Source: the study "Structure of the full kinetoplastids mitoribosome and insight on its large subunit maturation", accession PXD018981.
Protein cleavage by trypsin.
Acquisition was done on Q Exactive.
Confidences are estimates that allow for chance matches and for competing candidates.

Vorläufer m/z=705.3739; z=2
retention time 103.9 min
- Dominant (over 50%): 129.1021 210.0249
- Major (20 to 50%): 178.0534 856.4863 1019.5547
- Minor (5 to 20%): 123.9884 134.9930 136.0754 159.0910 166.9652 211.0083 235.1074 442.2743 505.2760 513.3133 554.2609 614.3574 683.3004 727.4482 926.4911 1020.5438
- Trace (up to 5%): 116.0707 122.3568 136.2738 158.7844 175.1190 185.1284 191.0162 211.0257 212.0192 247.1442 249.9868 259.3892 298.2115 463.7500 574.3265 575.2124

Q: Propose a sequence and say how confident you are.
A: DFKYELTAPIGR (confident, 99%)

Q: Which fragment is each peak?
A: 136.0754: imm. Y; 175.1190: y1; 235.1074: a2; 442.2743: y4; 513.3133: y5; 554.2609: b4; 574.3265: y10++; 614.3574: y6; 683.3004: b5; 727.4482: y7; 856.4863: y8; 1019.5547: y9

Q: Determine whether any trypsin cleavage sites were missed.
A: Missed cleavage count: 1; located after K3.